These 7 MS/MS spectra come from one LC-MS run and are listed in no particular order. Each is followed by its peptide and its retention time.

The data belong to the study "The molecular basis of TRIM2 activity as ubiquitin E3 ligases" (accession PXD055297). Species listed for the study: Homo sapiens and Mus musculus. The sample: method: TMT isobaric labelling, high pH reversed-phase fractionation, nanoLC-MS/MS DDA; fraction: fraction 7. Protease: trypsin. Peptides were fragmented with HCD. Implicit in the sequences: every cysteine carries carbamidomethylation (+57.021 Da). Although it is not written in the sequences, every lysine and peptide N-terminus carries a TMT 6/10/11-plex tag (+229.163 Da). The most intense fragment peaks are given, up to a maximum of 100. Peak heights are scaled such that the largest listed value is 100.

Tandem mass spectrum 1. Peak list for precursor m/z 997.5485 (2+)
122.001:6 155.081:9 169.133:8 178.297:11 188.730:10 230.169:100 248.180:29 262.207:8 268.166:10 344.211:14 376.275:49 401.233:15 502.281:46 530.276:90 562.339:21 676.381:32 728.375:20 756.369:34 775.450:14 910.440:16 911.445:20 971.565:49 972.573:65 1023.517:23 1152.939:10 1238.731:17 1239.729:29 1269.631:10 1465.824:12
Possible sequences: {"NGEPEPGIPVVNGEK": 0.99}
Ions assigned: 155.081 int. PG, 230.169 cleaved tag, 268.166 int. PGI, 344.211 b1+, 376.275 y1+, 401.233 b2+, 502.281 a3+, 530.276 b3+, 562.339 y3+, 676.381 y4+, 728.375 a5+, 756.369 b5+, 775.450 y5+, 910.440 b7+, 971.565 y7+, 1023.517 b8+, 1238.731 y10+
Retention time: 56.9 min

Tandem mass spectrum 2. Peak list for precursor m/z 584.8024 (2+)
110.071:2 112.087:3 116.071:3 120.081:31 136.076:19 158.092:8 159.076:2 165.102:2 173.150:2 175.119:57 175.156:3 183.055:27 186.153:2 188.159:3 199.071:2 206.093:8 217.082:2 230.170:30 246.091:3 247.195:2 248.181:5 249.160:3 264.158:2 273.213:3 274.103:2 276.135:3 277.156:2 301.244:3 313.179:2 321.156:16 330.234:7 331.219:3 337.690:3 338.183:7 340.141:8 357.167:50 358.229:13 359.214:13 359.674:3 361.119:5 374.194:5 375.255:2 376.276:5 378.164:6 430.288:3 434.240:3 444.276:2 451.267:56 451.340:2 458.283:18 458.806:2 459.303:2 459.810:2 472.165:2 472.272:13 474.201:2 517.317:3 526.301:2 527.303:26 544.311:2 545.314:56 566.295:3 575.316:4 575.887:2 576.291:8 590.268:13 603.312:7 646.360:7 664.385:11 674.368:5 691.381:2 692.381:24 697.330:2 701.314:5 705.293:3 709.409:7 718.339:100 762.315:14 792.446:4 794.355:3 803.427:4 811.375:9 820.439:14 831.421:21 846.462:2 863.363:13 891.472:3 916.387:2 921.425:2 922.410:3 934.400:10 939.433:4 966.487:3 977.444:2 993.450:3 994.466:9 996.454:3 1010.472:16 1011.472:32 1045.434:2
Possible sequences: {"QNMDIYR": 0.99}
Ions assigned: 112.087 Imm-R-NH3, 136.076 Imm-Y, 158.092 y1-NH3+, 175.119 y1+, 230.170 cleaved tag, 321.156 y2-NH3+, 330.234 a1+, 338.183 y2+, 358.229 b1+, 361.119 int. NMD, 434.240 y3-NH3+, 444.276 a2+, 451.267 y3+, 472.272 b2+, 474.201 int. NMDI, 566.295 y4+, 575.316 a3+, 576.291 p-NH3++, 603.312 b3+, 697.330 y5+, 701.314 b4-NH3+, 718.339 b4+, 794.355 y6-NH3+, 803.427 a5+, 811.375 y6+, 831.421 b5+
Retention time: 35.9 min

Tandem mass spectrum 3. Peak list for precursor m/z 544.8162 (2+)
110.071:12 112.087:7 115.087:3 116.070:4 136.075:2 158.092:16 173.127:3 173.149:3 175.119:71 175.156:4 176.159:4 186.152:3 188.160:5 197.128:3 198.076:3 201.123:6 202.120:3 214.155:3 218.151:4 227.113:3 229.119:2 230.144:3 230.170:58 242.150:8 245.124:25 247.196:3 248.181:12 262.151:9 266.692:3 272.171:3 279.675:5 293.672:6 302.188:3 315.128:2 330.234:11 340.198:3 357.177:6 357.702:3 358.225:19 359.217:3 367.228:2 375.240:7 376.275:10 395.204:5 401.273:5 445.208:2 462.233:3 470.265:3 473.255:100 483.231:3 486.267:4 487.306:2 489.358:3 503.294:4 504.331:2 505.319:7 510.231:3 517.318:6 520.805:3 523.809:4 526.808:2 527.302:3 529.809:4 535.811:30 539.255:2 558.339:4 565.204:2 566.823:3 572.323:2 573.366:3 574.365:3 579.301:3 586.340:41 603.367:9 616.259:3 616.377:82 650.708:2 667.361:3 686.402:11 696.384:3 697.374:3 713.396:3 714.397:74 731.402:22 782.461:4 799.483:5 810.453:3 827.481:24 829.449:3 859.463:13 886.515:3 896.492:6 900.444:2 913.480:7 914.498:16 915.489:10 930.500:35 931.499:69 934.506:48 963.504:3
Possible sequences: {"QDLQLSR": 0.99}
Ions assigned: 112.087 Imm-R-NH3, 158.092 y1-NH3+, 173.127 int. LS-CO, 175.119 y1+, 201.123 int. LS, 214.155 int. LQ-CO, 229.119 int. DL, 230.170 cleaved tag, 242.150 int. LQ, 245.124 y2-NH3+, 262.151 y2+, 330.234 a1+, 357.177 int. DLQ, 358.225 b1+, 473.255 b2+, 486.267 y4-NH3+, 503.294 y4+, 535.811 p-H2O++, 558.339 a3+, 586.340 b3+, 616.377 y5+, 686.402 a4+, 696.384 b4-H2O+, 697.374 b4-NH3+, 713.396 y6-H2O+, 714.397 b4+, 731.402 y6+, 799.483 a5+, 810.453 b5-NH3+, 827.481 b5+
Retention time: 31.8 min

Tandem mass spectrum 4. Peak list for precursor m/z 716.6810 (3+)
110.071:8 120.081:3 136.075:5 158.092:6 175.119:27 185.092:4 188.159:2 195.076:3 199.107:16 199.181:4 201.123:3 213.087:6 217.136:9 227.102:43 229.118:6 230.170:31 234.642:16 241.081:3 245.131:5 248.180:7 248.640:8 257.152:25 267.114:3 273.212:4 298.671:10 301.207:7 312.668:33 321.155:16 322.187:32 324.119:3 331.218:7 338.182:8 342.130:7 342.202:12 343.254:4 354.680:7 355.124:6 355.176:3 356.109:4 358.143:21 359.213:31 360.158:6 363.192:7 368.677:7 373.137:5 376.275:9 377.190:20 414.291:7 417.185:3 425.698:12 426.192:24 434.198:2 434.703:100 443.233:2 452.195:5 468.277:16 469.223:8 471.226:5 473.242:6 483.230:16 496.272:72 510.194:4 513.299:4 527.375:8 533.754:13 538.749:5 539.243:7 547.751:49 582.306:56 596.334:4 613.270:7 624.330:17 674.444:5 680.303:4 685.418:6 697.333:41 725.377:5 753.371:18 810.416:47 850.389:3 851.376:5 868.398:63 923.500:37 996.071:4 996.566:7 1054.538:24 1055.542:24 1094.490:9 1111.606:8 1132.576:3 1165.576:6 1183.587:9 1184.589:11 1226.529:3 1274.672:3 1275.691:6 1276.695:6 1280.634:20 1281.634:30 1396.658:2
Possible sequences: {"EHQEDPEMLIDLMYR": 0.99}
Ions assigned: 110.071 Imm-H, 136.075 Imm-Y, 158.092 y1-NH3+, 175.119 y1+, 185.092 int. DP-CO, 199.107 int. PE-CO, 201.123 int. ID-CO, 213.087 int. DP, 217.136 int. ML-CO, 227.102 int. PE, 229.118 int. ID, 230.170 cleaved tag, 245.131 int. ML, 248.640 b2++, 312.668 b3++, 321.155 y2-NH3+, 324.119 int. EDP-H2O, 331.218 a1+, 338.182 y2+, 342.130 int. EDP, 342.202 int. LID, 355.124 int. QED-H2O, 358.143 int. PEM, 359.213 b1+, 360.158 int. DLM, 368.677 b4-NH3++, 373.137 int. QED, 377.190 b4++, 425.698 b5-H2O++, 426.192 b5-NH3++, 434.703 b5++, 452.195 y3-NH3+, 468.277 a2+, 469.223 y3+, 471.226 int. PEML, 473.242 int. MLID, 483.230 b6++, 496.272 b2+, 510.194 int. HQED, 538.749 b7-H2O++, 547.751 b7++, 582.306 y4+, 596.334 a3+, 613.270 b8++, 624.330 b3+, 680.303 y5-NH3+, 697.333 y5+, 725.377 a4+, 753.371 b4+, 810.416 y6+, 850.389 b5-H2O+, 851.376 b5-NH3+, 868.398 b5+, 923.500 y7+, 1054.538 y8+, 1055.542 y8+ isotope, 1094.490 b7+, 1165.576 y9-H2O+, 1183.587 y9+, 1184.589 y9+ isotope, 1280.634 y10+, 1281.634 y10+ isotope
Retention time: 85.4 min

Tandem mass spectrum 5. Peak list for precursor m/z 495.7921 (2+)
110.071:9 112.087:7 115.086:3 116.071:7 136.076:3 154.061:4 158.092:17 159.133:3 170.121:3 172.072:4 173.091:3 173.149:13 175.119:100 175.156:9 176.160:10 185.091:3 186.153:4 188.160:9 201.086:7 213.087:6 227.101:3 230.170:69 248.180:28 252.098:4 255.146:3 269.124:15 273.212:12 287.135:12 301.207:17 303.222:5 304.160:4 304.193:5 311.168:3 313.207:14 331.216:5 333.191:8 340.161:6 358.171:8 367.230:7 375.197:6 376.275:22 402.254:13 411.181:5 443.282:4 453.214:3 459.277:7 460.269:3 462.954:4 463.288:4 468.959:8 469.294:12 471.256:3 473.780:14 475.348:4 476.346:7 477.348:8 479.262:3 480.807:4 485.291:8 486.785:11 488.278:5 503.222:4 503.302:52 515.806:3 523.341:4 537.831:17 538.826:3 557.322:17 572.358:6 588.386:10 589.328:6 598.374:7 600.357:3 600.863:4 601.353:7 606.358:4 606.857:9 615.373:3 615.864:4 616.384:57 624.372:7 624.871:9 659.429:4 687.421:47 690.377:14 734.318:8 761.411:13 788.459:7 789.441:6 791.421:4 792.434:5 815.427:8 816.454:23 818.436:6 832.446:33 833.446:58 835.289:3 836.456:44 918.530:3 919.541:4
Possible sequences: {"ATTLAER": 0.99}
Ions assigned: 112.087 Imm-R-NH3, 158.092 y1-NH3+, 175.119 y1+, 230.170 cleaved tag, 273.212 a1+, 287.135 y2-NH3+, 301.207 b1+, 304.160 y2+, 358.171 y3-NH3+, 375.197 y3+, 402.254 b2+, 471.256 y4-NH3+, 485.291 b3-H2O+, 486.785 p-H2O++, 488.278 y4+, 503.302 b3+, 588.386 a4+, 589.328 y5+, 598.374 b4-H2O+, 616.384 b4+, 659.429 a5+, 687.421 b5+, 690.377 y6+, 816.454 b6+
Retention time: 23.5 min

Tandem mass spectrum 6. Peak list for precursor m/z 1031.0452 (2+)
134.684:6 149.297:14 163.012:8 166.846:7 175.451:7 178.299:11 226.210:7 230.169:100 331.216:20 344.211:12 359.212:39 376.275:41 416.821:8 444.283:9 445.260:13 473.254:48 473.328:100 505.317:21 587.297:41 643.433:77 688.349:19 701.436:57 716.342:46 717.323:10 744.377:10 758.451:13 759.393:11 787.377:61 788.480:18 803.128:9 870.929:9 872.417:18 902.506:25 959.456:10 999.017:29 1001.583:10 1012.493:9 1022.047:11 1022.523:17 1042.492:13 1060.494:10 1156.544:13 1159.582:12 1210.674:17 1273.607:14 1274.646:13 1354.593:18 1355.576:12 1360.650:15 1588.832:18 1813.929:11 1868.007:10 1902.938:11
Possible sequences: {"ENPSSQSTVNSPVEK": 0.99}
Ions assigned: 230.169 cleaved tag, 331.216 a1+, 359.212 b1+, 376.275 y1+, 445.260 a2+, 473.254 b2+, 505.317 y2+, 701.436 y4+, 744.377 b5+, 788.480 y5+, 872.417 b6+, 902.506 y6+, 959.456 b7+, 1001.583 y7+, 1022.047 p-H2O++, 1022.523 p-NH3++, 1042.492 b8-H2O+, 1060.494 b8+, 1159.582 b9+, 1273.607 b10+, 1360.650 b11+, 1588.832 y13+
Retention time: 35.0 min

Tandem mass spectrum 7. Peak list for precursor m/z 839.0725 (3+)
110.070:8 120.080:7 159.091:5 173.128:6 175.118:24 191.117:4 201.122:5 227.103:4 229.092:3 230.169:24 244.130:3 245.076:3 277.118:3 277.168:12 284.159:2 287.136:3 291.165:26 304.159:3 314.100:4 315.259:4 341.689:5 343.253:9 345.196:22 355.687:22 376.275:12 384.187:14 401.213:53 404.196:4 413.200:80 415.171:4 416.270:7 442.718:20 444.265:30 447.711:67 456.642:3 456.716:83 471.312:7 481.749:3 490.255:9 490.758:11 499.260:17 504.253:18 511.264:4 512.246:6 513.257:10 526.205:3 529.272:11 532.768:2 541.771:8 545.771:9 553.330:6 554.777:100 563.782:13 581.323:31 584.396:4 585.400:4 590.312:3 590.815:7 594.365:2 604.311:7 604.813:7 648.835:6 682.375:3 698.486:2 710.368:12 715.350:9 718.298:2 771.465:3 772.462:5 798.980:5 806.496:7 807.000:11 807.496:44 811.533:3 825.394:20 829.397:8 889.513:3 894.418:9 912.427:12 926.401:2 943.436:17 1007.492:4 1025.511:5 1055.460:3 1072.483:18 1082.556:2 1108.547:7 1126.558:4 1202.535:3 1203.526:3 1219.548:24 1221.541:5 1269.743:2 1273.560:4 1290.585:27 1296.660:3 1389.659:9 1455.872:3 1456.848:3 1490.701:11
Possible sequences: {"DVHEDSITVAFENNWQPER": 0.99}
Ions assigned: 110.070 Imm-H, 120.080 Imm-F, 159.091 Imm-W, 173.128 int. SI-CO, 175.118 y1+, 201.122 int. SI, 227.103 int. PE, 229.092 int. NN, 230.169 cleaved tag, 245.076 int. ED, 277.118 int. FE, 287.136 y2-NH3+, 291.165 b3++, 304.159 y2+, 345.196 b1+, 355.687 b4++, 384.187 y3-NH3+, 401.213 y3+, 404.196 b5-H2O++, 413.200 b5++, 415.171 int. NNW, 416.270 a2+, 444.265 b2+, 447.711 b6-H2O++, 456.716 b6++, 504.253 b7-H2O++, 511.264 y4-H2O+, 512.246 y4-NH3+, 513.257 b7++, 529.272 y4+, 553.330 a3+, 554.777 b8-H2O++, 563.782 b8++, 581.323 b3+, 604.311 b9-H2O++, 604.813 b9-H2O++ isotope, 648.835 b10++, 682.375 a4+, 710.368 b4+, 715.350 y5+, 825.394 b5+, 829.397 y6+, 894.418 b6-H2O+, 912.427 b6+, 943.436 y7+, 1007.492 b7-H2O+, 1025.511 b7+, 1055.460 y8-NH3+, 1072.483 y8+, 1108.547 b8-H2O+, 1126.558 b8+, 1219.548 y9+, 1273.560 y10-NH3+, 1290.585 y10+, 1296.660 b10+, 1389.659 y11+, 1490.701 y12+
Retention time: 70.0 min